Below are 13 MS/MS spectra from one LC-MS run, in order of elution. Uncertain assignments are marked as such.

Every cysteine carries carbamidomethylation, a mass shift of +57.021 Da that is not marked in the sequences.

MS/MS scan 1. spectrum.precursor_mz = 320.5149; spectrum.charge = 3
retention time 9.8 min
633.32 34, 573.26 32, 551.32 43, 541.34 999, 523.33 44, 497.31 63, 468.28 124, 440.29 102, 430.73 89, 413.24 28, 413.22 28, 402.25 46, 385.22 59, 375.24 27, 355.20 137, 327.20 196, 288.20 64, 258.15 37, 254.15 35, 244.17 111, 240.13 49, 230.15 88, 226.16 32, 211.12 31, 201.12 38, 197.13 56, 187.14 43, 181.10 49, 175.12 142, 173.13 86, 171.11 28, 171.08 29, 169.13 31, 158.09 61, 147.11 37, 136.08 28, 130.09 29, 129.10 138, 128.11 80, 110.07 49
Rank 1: VAREESLR 90%
PTMs: none | Matched intensity: 13% | Protein: Mitochondrial dicarboxylate carrier (Slc25a10, Q9QZD8)
Fragment assignments: 175.12 -> y1, 288.20 -> y2, 375.24 -> y3, 633.32 -> y5, 430.73 -> y7(2+), 171.11 -> b2, 158.09 -> y1-NH3

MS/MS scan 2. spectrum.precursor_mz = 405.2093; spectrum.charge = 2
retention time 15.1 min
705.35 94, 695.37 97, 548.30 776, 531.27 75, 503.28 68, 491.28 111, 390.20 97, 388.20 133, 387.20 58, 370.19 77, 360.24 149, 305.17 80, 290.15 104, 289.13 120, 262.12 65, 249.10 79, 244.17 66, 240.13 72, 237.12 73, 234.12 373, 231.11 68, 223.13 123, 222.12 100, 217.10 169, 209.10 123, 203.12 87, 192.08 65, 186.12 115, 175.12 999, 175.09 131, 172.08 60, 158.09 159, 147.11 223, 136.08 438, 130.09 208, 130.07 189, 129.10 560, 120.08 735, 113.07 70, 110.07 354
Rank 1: NFGMGKR 99%
PTMs: none | Matched intensity: 47%
Fragment assignments: 175.12 -> y1, 360.24 -> y3, 491.28 -> y4, 548.30 -> y5, 695.37 -> y6, 262.12 -> b2, 158.09 -> y1-NH3, 531.27 -> y5-NH3, 234.12 -> a2, 186.12 -> internal-GK, 120.08 -> imm. F

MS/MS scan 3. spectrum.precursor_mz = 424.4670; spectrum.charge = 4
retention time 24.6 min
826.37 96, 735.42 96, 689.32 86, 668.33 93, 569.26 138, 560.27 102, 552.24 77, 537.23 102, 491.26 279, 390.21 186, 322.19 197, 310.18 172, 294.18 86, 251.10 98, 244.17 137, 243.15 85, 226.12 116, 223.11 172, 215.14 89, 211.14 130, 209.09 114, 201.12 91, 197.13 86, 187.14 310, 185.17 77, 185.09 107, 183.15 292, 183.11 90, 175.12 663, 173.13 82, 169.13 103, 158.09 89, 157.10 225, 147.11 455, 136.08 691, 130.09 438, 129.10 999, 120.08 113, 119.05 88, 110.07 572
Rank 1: SPLNKTEVHESYYK 90%
PTMs: none | Matched intensity: 48%
Fragment assignments: 147.11 -> y1, 310.18 -> y2, 560.27 -> y4, 689.32 -> y5, 826.37 -> y6, 185.09 -> b2, 129.10 -> y1-H2O, 130.09 -> y1-NH3, 157.10 -> a2, 110.07 -> imm. H, 136.08 -> imm. Y

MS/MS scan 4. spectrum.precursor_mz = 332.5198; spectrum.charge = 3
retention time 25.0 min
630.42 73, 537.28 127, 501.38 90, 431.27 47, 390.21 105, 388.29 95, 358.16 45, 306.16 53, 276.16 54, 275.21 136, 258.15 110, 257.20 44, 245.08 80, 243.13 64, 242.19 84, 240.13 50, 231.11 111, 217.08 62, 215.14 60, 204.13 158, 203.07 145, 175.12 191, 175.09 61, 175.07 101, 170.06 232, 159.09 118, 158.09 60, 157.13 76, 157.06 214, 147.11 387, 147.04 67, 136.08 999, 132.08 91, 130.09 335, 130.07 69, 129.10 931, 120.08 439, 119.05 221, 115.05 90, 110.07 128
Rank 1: YSDELLKK 99%
PTMs: none | Matched intensity: 47% | Protein: Queuosine 5'-phosphate N-glycosylase/hydrolase (QNG1, G3X8U3)
Fragment assignments: 147.11 -> y1, 275.21 -> y2, 388.29 -> y3, 501.38 -> y4, 630.42 -> y5, 129.10 -> y1-H2O, 130.09 -> y1-NH3, 257.20 -> y2-H2O, 358.16 -> internal-DEL, 136.08 -> imm. Y

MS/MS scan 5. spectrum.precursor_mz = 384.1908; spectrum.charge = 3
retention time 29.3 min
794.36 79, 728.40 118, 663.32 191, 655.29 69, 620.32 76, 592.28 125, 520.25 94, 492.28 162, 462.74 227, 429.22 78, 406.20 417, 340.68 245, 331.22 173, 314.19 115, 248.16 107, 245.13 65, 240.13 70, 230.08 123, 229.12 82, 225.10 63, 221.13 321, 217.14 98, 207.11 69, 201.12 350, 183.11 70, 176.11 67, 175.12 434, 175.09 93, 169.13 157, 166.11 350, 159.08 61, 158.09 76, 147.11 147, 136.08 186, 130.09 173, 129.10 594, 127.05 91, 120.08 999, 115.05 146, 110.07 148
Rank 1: NNKKCSM[+15.9949]PR 45%; alternatively anything else 55%
Fragment assignments: 175.12 -> y1, 794.36 -> y6, 158.09 -> y1-NH3

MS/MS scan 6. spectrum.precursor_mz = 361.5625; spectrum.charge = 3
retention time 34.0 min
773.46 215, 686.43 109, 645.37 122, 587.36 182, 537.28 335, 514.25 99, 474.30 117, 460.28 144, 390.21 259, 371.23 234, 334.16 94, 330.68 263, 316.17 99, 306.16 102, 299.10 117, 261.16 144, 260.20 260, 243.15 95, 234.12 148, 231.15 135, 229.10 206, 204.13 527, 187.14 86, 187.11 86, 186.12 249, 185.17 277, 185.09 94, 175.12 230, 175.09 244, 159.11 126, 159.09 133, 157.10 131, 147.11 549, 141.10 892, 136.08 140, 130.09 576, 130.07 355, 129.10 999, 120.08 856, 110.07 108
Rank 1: LVPSVNGIRK 90%
PTMs: none | Matched intensity: 30% | Protein: C-1-tetrahydrofolate synthase, cytoplasmic (Mthfd1, Q922D8)
Fragment assignments: 147.11 -> y1, 587.36 -> y5, 686.43 -> y6, 773.46 -> y7, 129.10 -> y1-H2O, 130.09 -> y1-NH3, 460.28 -> b9-NH3(2+), 185.17 -> a2

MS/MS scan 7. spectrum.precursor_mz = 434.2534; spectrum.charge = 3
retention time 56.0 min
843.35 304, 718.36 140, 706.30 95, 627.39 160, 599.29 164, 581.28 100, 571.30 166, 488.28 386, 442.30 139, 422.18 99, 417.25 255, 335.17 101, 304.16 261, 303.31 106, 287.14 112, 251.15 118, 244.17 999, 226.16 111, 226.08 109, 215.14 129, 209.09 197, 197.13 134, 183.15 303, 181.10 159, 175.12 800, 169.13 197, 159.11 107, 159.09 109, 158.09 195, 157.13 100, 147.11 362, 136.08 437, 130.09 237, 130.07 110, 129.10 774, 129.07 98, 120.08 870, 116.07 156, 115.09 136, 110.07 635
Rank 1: GSRPNSFIVVPK 90%
PTMs: none | Matched intensity: 39% | Protein: Uncharacterized protein C6orf132 homolog (Q91Z58)
Fragment assignments: 147.11 -> y1, 244.17 -> y2, 442.30 -> y4, 599.29 -> b6, 129.10 -> y1-H2O, 130.09 -> y1-NH3, 226.16 -> y2-H2O, 581.28 -> b6-H2O, 571.30 -> a6, 120.08 -> imm. F

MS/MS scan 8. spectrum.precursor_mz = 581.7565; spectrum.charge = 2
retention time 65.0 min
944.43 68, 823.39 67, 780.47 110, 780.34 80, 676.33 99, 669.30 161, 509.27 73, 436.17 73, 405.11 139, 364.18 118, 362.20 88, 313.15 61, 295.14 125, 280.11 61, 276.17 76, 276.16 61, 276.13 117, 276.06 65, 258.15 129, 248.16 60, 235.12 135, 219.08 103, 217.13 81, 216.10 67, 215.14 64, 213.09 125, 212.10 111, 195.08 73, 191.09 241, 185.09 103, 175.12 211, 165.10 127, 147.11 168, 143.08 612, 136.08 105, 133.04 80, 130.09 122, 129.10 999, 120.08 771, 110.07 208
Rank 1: SMFQCFNTK 99%
PTMs: only the fixed ones | Matched intensity: 49% | Protein: Maestro heat-like repeat-containing protein family member 1 (Mroh1, E0CZ22)
Fragment assignments: 147.11 -> y1, 248.16 -> y2, 362.20 -> y3, 509.27 -> y4, 669.30 -> y5, 944.43 -> y7, 219.08 -> b2, 129.10 -> y1-H2O, 130.09 -> y1-NH3, 780.34 -> y6-NH3, 191.09 -> a2, 436.17 -> internal-FQC, 120.08 -> imm. F, 133.04 -> imm. C(cam)

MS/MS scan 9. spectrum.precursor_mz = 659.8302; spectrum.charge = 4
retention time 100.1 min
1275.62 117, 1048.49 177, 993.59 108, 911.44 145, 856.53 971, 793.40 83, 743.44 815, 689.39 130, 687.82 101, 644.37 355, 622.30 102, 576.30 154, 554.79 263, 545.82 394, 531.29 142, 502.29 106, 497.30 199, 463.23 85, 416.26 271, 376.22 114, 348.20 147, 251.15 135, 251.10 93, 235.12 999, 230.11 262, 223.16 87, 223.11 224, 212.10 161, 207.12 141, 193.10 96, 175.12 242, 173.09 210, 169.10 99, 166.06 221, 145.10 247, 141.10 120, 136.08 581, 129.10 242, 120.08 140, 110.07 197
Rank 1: KLDTLHNEYEMLPAYEIAETQK 60%; alternatively anything else 40%
Fragment assignments: 376.22 -> y3, 576.30 -> y5, 689.39 -> y6, 622.30 -> b10(2+), 687.82 -> b11(2+), 129.10 -> y1-H2O, 110.07 -> imm. H, 136.08 -> imm. Y

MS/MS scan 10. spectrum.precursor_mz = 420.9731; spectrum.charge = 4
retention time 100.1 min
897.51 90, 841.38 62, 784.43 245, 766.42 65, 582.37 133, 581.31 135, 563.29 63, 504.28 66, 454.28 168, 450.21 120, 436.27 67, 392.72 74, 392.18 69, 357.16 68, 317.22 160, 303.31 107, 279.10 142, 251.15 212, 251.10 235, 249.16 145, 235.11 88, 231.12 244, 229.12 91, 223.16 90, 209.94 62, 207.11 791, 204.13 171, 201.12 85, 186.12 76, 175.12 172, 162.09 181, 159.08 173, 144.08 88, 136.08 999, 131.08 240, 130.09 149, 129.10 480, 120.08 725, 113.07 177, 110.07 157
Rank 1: GTSFLDYLSDKHLGK 99%
PTMs: none | Matched intensity: 78% | Protein: Bridge-like lipid transfer protein family member 3B (Bltp3b, A2RSJ4)
Fragment assignments: 204.13 -> y2, 317.22 -> y3, 454.28 -> y4, 582.37 -> y5, 784.43 -> y7, 392.72 -> y7(2+), 897.51 -> y8, 159.08 -> b2, 129.10 -> y1-H2O, 130.09 -> y1-NH3, 186.12 -> y2-H2O, 436.27 -> y4-H2O, 766.42 -> y7-H2O, 131.08 -> a2, 201.12 -> internal-LS, 207.11 -> internal-SF-CO, 223.16 -> internal-HL-CO, 229.12 -> internal-LD, 235.11 -> internal-SF, 251.10 -> internal-DY-CO, 251.15 -> internal-HL, 279.10 -> internal-DY, 392.18 -> internal-LDY, 110.07 -> imm. H, 120.08 -> imm. F, 136.08 -> imm. Y

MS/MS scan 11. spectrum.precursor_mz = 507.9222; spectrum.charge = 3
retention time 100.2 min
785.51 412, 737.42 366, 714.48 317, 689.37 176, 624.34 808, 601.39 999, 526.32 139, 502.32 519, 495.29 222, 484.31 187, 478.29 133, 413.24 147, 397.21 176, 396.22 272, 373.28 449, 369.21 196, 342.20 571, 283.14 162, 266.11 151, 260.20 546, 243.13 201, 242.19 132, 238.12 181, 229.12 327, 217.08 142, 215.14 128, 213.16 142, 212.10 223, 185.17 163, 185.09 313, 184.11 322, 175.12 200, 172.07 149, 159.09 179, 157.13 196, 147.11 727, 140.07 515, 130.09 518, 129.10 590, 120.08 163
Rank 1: DGQSELWIDRFR 60%; alternatively anything else 40%
Fragment assignments: 175.12 -> y1, 478.29 -> y3, 689.37 -> y5-NH3, 120.08 -> imm. F, 159.09 -> imm. W
Likely interfering peptide: QTALVELLK/2 at m/z 507.82, with 147.11 -> y1, 260.20 -> y2, 373.28 -> y3, 502.32 -> y4, 601.39 -> y5, 714.48 -> y6, 785.51 -> y7

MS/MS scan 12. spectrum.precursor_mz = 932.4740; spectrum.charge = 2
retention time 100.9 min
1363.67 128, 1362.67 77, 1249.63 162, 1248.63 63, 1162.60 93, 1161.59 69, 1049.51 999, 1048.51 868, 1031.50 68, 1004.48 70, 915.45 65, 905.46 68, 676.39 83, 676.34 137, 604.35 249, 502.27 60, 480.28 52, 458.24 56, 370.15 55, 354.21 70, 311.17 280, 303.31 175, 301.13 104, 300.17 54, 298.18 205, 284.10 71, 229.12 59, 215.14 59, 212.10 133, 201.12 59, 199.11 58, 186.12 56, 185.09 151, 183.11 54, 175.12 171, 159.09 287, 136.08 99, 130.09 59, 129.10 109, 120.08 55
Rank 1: TTLWNSLPSSTPTMATR 90%
PTMs: none | Matched intensity: 57% | Protein: Mucin-2 (Muc5b, E9Q5I3)
Fragment assignments: 175.12 -> y1, 676.34 -> y6, 1048.51 -> y10, 1161.59 -> y11, 1248.63 -> y12, 1362.67 -> y13, 502.27 -> b4, 185.09 -> b2-H2O, 298.18 -> b3-H2O, 159.09 -> imm. W, 1049.51 -> y10 iso1, 1162.60 -> y11 iso1, 1363.67 -> y13 iso1

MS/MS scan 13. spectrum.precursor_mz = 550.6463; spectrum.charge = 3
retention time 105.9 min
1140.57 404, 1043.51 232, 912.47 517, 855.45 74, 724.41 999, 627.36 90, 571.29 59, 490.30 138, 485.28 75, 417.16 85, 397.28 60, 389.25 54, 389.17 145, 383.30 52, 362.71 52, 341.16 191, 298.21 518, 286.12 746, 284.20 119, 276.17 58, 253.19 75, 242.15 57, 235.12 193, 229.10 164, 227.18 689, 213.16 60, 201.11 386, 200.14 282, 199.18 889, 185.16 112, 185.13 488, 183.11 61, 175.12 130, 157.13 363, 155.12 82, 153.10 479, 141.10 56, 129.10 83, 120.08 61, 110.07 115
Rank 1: LLALVPMGMPHTITR 99%
PTMs: none | Matched intensity: 81% | Protein: Cytochrome P450 2S1 (Cyp2s1, Q9DBX6)
Fragment assignments: 175.12 -> y1, 276.17 -> y2, 389.25 -> y3, 490.30 -> y4, 627.36 -> y5, 724.41 -> y6, 362.71 -> y6(2+), 855.45 -> y7, 912.47 -> y8, 1043.51 -> y9, 1140.57 -> y10, 227.18 -> b2, 298.21 -> b3, 199.18 -> a2, 157.13 -> internal-LA-CO, 185.13 -> internal-LA, 185.16 -> internal-LV-CO, 201.11 -> internal-PM-CO, 213.16 -> internal-LV, 229.10 -> internal-PM, 235.12 -> internal-PH, 284.20 -> internal-ALV, 286.12 -> internal-PMG, 397.28 -> internal-LALV, 417.16 -> internal-PMGM, 110.07 -> imm. H

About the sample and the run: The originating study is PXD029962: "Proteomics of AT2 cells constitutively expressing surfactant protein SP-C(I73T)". The analysed material came from Mus musculus. Sample conditions: strain: C57BL/6J; material: isolated lung alveolar type 2 cells; genotype: wild type (WT/CreERT). Cleaved with trypsin. Precursors were fragmented using HCD; instrument: Q Exactive HF.